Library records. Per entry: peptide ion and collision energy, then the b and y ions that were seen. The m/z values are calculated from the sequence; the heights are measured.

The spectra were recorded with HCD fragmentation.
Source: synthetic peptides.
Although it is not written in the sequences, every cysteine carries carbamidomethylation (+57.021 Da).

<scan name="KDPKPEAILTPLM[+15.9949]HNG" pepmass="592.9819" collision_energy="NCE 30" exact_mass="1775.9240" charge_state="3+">
<mz_values>684.313 342.660 785.361 440.250 879.493 244.129 327.141 383.708 898.445 496.792 766.409 393.184 547.316 767.408 474.177 992.578 1093.625 341.182 469.277 824.922 654.834 695.372 190.082 652.385 1011.529 348.190 506.268 794.432</mz_values>
<intensity_values>1.00 0.44 0.40 0.38 0.27 0.25 0.24 0.18 0.16 0.15 0.15 0.14 0.12 0.12 0.11 0.08 0.07 0.06 0.06 0.05 0.04 0.04 0.03 0.03 0.03 0.02 0.02 0.02</intensity_values>
<ann>"y6" "y6 2+" "y7" "b8 2+" "b8" "b2" "y3" "b7 2+" "y8" "b9 2+" "b7" "y7 2+" "b10 2+" "y14 2+" "y4" "b9" "b10" "b3" "b4" "y15 2+" "y12 2+" "b6" "y2" "b12 2+" "y9" "b6 2+" "y9 2+" "b14 2+"</ann>
</scan>

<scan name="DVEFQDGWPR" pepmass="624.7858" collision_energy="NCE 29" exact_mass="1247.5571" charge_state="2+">
<mz_values>905.426 1034.469 758.358 272.172 215.103 630.299 515.273 344.145 175.119 458.251 453.217 491.214 379.683</mz_values>
<intensity_values>1.00 0.86 0.73 0.71 0.70 0.58 0.50 0.47 0.10 0.09 0.06 0.05 0.04</intensity_values>
<ann>"y7" "y8" "y6" "y2" "b2" "y5" "y4" "b3" "y1" "y3" "y7 2+" "b4" "y6 2+"</ann>
</scan>

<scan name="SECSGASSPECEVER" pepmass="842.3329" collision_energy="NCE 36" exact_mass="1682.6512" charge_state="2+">
<mz_values>918.399 1092.463 1005.431 1307.553 1220.521 175.119 217.082 692.303 1163.500 377.113 403.230 304.162 459.703 532.273 821.346 1467.584</mz_values>
<intensity_values>1.00 0.80 0.51 0.42 0.41 0.26 0.25 0.24 0.23 0.15 0.13 0.09 0.07 0.07 0.06 0.05</intensity_values>
<ann>"y7" "y9" "y8" "y12" "y11" "y1" "b2" "y5" "y10" "b3" "y3" "y2" "y7 2+" "y4" "y6" "y13"</ann>
</scan>

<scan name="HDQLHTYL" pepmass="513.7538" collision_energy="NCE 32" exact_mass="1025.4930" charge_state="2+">
<mz_values>366.675 316.151 494.236 295.165 631.295 253.093 448.206 381.152 732.342 132.102 533.272 889.441 396.213 774.414</mz_values>
<intensity_values>1.00 0.86 0.61 0.30 0.28 0.25 0.22 0.19 0.14 0.13 0.10 0.08 0.05 0.05</intensity_values>
<ann>"b6 2+" "b5 2+" "b4" "y2" "b5" "b2" "b7 2+" "b3" "b6" "y1" "y4" "y7" "y3" "y6"</ann>
</scan>

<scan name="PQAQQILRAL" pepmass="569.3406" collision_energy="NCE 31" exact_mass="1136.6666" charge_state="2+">
<mz_values>912.562 226.119 841.525 713.467 468.275 1040.621 297.156 472.324 503.793 359.240 585.408 425.214 520.814 553.273 666.357 779.441 203.139</mz_values>
<intensity_values>1.00 0.64 0.28 0.25 0.24 0.23 0.22 0.18 0.18 0.17 0.15 0.10 0.05 0.05 0.05 0.03 0.01</intensity_values>
<ann>"y8" "b2" "y7" "y6" "b8 2+" "y9" "b3" "y4" "b9 2+" "y3" "y5" "b4" "y9 2+" "b5" "b6" "b7" "y2"</ann>
</scan>

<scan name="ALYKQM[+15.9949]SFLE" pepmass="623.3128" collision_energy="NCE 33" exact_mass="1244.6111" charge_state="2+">
<mz_values>148.060 261.145 185.128 838.413 985.481 751.381 604.345 1061.497 348.192 898.434 419.710 376.194 476.287 1098.565 408.213</mz_values>
<intensity_values>1.00 1.00 0.70 0.65 0.45 0.37 0.25 0.23 0.18 0.18 0.17 0.11 0.07 0.05 0.04</intensity_values>
<ann>"y1" "y2" "b2" "b7" "b8" "b6" "b5" "y8" "b3" "y7" "b7 2+" "b6 2+" "b4" "b9" "y3"</ann>
</scan>

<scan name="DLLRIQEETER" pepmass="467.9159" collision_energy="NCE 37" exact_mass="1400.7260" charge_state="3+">
<mz_values>587.315 175.119 405.209 530.773 663.294 534.252 904.437 229.118 498.303 791.353 304.162 643.857 611.388 739.446</mz_values>
<intensity_values>1.00 0.25 0.18 0.17 0.16 0.15 0.14 0.09 0.09 0.09 0.05 0.03 0.02 0.02</intensity_values>
<ann>"y9 2+" "y1" "y3" "y8 2+" "y5" "y4" "y7" "b2" "b4" "y6" "y2" "y10 2+" "b5" "b6"</ann>
</scan>

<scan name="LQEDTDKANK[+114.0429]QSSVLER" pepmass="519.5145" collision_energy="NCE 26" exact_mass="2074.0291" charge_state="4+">
<mz_values>690.378 417.246 611.969 242.150 603.346 516.314 654.656 304.162 591.299 852.929 175.119 693.336 818.437 451.217 795.416 419.874 462.560 508.238 371.193 553.604 629.307</mz_values>
<intensity_values>1.00 0.99 0.86 0.85 0.76 0.70 0.62 0.22 0.20 0.20 0.19 0.18 0.18 0.16 0.15 0.13 0.13 0.13 0.12 0.12 0.09</intensity_values>
<ann>"y6" "y3" "y15 3+" "b2" "y5" "y4" "y16 3+" "y2" "b15 3+" "y14 2+" "y1" "b11 2+" "y7" "b8 2+" "y13 2+" "b10 3+" "b11 3+" "b9 2+" "b3" "b14 3+" "b10 2+"</ann>
</scan>

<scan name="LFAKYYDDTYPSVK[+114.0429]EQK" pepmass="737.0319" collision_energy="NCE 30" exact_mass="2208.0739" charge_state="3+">
<mz_values>929.505 465.256 832.452 1117.520 646.352 261.160 1016.472 745.420 147.113 623.355 1280.583 546.788 559.264 1092.568 275.171 901.445 404.214 460.292 1048.502</mz_values>
<intensity_values>1.00 0.63 0.21 0.17 0.16 0.13 0.10 0.09 0.07 0.07 0.06 0.05 0.05 0.05 0.04 0.04 0.03 0.03 0.03</intensity_values>
<ann>"y7" "y7 2+" "y6" "b9" "y4" "b2" "b8" "y5" "y1" "b5" "b10" "y8 2+" "b9 2+" "y8" "y2" "b7" "y3" "b4" "y16 2+"</ann>
</scan>

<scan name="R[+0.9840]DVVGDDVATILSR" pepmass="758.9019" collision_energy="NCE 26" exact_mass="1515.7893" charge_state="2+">
<mz_values>1046.548 1145.616 372.188 660.404 375.235 573.312 471.256 989.526 589.367 874.499 262.151 273.119 488.319 1244.684 622.846 1359.711 175.119 643.305 680.359 857.400</mz_values>
<intensity_values>1.00 0.36 0.30 0.23 0.18 0.14 0.13 0.13 0.12 0.12 0.10 0.09 0.08 0.07 0.05 0.03 0.02 0.01 0.01 0.01</intensity_values>
<ann>"y10" "y11" "b3" "y6" "y3" "y11 2+" "b4" "y9" "y5" "y8" "y2" "b2" "y4" "y12" "y12 2+" "y13" "y1" "b6" "y13 2+" "b8"</ann>
</scan>

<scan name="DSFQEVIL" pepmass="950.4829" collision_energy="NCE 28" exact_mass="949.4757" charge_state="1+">
<mz_values>607.236 706.304 478.193 819.388 350.135 245.186 203.066 473.297 601.356</mz_values>
<intensity_values>1.00 0.56 0.27 0.10 0.08 0.04 0.02 0.01 0.01</intensity_values>
<ann>"b5" "b6" "b4" "b7" "b3" "y2" "b2" "y4" "y5"</ann>
</scan>

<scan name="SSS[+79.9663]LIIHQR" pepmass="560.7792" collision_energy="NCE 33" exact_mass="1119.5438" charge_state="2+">
<mz_values>553.320 440.236 666.405 779.489 303.178 175.119 390.248 277.164 333.706 175.071 342.070 473.747 568.238 946.487 455.154</mz_values>
<intensity_values>1.00 0.61 0.49 0.39 0.20 0.16 0.15 0.10 0.10 0.07 0.04 0.02 0.02 0.02 0.01</intensity_values>
<ann>"y4" "y3" "y5" "y6" "y2" "y1" "y6 2+" "y4 2+" "y5 2+" "b2" "b3" "y7 2+" "b5" "y7" "b4"</ann>
</scan>

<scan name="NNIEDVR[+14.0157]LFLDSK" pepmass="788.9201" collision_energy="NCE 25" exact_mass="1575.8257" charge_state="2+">
<mz_values>234.145 1343.695 229.093 1235.663 991.594 342.177 349.172 674.877 1228.668 462.256 1115.584 731.899 1106.620 586.247 1430.727 1348.747</mz_values>
<intensity_values>1.00 0.93 0.32 0.24 0.21 0.18 0.17 0.16 0.13 0.08 0.08 0.07 0.07 0.06 0.06 0.05</intensity_values>
<ann>"y2" "b11" "b2" "y10" "y8" "b3" "y3" "y11 2+" "b10" "y4" "b9" "y12 2+" "y9" "b5" "b12" "y11"</ann>
</scan>

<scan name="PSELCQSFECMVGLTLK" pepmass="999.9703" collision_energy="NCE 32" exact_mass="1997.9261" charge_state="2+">
<mz_values>314.135 531.350 427.219 1284.633 361.245 185.092 1050.532 147.113 921.490 1197.601 630.419 1572.722 587.249 1412.691 260.197 715.308 761.459 802.340 1685.806</mz_values>
<intensity_values>1.00 0.74 0.48 0.48 0.35 0.30 0.28 0.27 0.27 0.27 0.23 0.22 0.20 0.20 0.10 0.09 0.09 0.09 0.09</intensity_values>
<ann>"b3" "y5" "b4" "y11" "y3" "b2" "y9" "y1" "y8" "y10" "y6" "y13" "b5" "y12" "y2" "b6" "y7" "b7" "y14"</ann>
</scan>